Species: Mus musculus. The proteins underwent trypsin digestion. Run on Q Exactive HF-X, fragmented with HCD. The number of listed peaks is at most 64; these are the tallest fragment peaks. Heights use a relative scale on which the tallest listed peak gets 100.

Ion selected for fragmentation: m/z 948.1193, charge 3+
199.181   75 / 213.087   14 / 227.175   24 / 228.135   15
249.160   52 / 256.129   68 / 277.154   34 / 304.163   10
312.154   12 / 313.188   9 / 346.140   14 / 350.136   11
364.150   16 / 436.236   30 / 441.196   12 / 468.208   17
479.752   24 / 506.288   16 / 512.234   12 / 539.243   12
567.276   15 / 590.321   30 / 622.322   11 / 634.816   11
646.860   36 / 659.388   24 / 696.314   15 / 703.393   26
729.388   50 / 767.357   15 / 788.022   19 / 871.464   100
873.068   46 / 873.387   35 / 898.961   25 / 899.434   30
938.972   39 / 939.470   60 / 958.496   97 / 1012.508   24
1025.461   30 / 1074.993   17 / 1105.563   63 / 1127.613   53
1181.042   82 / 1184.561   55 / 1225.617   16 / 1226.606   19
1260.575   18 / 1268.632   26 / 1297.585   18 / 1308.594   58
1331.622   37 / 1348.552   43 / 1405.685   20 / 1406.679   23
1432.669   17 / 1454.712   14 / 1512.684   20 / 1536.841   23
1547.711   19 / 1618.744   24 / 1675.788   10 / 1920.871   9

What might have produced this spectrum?
LIPGTPDVEASSYEDYFSPDNLKER (99%)

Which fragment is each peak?
ion	m/z
y7	871.464
y8	958.496
y20²⁺	1181.042
a2	199.181
int. PGT	256.129
y9	1105.563
y23²⁺	1308.594
y14-NH3²⁺	873.387
y7²⁺	436.236
y17²⁺	1025.461
y10	1268.632
y5	659.388
b2	227.175
y8²⁺	479.752
y12	1512.684
int. PGTPD	468.208
y18²⁺	1074.993
int. PGTPDV	567.276
int. PDVEA	512.234
int. PDVE	441.196
int. PDV	312.154
y10²⁺	634.816
y2	304.163
y13	1675.788
y16	1920.871

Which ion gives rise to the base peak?
That peak, m/z 871.464, is y7: the last 7 residues (PDNLKER), charge 1+.

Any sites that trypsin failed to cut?
1: after K23.

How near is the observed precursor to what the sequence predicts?
From the calculated m/z, 948.1188, an error of +0.6 ppm follows.